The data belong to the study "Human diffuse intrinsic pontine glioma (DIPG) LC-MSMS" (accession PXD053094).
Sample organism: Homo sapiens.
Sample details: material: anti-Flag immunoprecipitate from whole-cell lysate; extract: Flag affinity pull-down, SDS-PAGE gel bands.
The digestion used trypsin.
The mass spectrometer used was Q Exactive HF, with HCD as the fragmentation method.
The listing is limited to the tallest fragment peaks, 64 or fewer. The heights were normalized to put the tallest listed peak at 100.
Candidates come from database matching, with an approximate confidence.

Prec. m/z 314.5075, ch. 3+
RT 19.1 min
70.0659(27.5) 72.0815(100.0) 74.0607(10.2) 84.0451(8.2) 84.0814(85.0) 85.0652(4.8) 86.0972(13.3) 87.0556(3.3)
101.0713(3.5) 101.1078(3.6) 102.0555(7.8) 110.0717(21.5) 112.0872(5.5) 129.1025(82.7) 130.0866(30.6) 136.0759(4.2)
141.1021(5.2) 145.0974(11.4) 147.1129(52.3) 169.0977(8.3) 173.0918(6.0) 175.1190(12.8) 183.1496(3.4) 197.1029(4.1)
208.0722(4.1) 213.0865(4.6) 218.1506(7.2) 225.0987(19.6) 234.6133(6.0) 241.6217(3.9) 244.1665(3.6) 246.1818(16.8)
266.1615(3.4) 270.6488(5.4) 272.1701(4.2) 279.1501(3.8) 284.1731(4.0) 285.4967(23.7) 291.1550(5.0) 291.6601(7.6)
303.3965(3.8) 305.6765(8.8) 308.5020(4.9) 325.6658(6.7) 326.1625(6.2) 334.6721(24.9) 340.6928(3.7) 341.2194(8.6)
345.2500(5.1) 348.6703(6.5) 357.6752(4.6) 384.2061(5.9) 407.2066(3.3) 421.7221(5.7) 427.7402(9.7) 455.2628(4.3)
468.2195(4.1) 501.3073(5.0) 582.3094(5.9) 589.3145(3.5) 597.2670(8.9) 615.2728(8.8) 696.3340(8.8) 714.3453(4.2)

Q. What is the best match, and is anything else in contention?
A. {"SHKDEVVK": "firm"}

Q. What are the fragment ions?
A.
147.1129: y1
74.0607: y1 2+
246.1818: y2
345.2500: y3
589.3145: y5
427.7402: y7 2+
285.4967: y7 3+
225.0987: b2
468.2195: b4
234.6133: b4 2+
597.2670: b5
696.3340: b6
348.6703: b6 2+
129.1025: y1-H2O
130.0866: y1-NH3
197.1029: a2
308.5020: parent-H2O 3+
72.0815: imm V
84.0451: imm E-H2O
84.0814: imm K-NH3
101.1078: imm K
102.0555: imm E
110.0717: imm H